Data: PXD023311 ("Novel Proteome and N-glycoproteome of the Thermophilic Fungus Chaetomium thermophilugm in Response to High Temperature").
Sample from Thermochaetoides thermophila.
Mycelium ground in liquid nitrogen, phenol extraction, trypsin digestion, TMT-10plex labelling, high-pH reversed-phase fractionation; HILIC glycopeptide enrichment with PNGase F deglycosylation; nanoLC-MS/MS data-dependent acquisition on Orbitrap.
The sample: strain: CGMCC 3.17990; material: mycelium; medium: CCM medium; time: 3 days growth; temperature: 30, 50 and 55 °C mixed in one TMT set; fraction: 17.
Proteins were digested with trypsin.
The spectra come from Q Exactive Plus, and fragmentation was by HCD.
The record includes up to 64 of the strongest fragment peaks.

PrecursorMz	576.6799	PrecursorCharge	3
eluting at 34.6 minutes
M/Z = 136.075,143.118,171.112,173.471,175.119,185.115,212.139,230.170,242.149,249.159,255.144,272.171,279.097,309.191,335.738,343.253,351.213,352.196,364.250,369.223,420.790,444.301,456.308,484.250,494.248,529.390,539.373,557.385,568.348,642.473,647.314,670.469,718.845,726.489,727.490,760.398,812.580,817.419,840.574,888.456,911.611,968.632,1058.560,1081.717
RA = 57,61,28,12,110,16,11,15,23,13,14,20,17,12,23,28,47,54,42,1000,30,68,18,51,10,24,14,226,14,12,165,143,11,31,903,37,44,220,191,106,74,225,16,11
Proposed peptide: [TMT6plex]-LTLLGLAGIYDPPR
Certainty: near certain
Chemical formula: C78[13C]4H135N18[15N]O21 | Precursor mass error: -0.3 ppm | Intensity explained: 95% | Bonds covered: 13 of 13 | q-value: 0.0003 | Source protein: P-type Na(+) transporter (CTHT_0030720, G0S451) | Location: 663-676 | Taxon: Chaetomium thermophilum | Residues the ladder does not order: none
Fragment matches: immonium Y 136.075, int(LG-CO) 143.118, int(LG) 171.112, y1 175.119, y3++ 185.115, cleaved tag 230.170, int(GLA) 242.149, y2-NH3 255.144, y2 272.171, int(YD) 279.097, b1 343.253, y3-H2O 351.213, y3-NH3 352.196, y3 369.223, b2 444.301, y4 484.250, a3 529.390, b3-H2O 539.373, b3 557.385, a4 642.473, y5 647.314, b4 670.469, b5 727.490, y6 760.398, a6 812.580, y7 817.419, b6 840.574, y8 888.456, b7 911.611, b8 968.632, y10 1058.560, b9 1081.717